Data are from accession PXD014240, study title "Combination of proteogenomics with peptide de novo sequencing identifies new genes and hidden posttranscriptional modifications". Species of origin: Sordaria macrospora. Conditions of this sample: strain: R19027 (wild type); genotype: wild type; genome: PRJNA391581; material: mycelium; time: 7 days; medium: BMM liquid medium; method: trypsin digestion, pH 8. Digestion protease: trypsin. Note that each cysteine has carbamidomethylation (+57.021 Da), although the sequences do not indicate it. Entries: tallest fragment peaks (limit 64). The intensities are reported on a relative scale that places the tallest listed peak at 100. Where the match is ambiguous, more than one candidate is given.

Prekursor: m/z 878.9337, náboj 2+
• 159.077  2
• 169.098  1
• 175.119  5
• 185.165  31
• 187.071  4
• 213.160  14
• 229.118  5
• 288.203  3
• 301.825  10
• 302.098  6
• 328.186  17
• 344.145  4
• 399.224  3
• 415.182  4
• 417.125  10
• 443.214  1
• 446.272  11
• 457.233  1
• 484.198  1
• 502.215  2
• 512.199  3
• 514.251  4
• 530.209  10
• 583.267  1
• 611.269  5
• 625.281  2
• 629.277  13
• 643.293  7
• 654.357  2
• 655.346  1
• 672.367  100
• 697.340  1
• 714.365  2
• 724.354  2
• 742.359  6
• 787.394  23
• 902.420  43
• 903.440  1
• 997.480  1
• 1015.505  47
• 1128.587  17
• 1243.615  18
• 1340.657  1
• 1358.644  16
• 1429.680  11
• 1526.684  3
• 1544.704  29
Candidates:
1) VIDADDLLDDPEGTLR (confident, 99%)
Mods: none
Bond coverage: 12 of 15
Protein: P-loop containing nucleoside triphosphate hydrolase protein (SMACR_08099, A0A8S8ZKT5)
Residues: 248-263
Protein's organism: Sordaria macrospora
Specificity: one end was not made by the enzyme
Order not fixed by the main ion series: V1-I2, P11-E12, G13-T14
Assigned peaks: int. GT (159.077), y1 (175.119), a2 (185.165), int. DA (187.071), b2 (213.160), int. ID (229.118), y2 (288.203), int. DAD (302.098), b3 (328.186), int. DDL (344.145), b4 (399.224), int. IDAD (415.182), int. DADD (417.125), y4 (446.272), b5 (514.251), b6-18 (611.269), b6 (629.277), y6-18 (654.357), y6-17 (655.346), y6 (672.367), a7 (714.365), b7-18 (724.354), b7 (742.359), y7 (787.394), y8 (902.420), y9 (1015.505), y10 (1128.587), y11 (1243.615), y12 (1358.644), y13 (1429.680), y14-18 (1526.684), y14 (1544.704)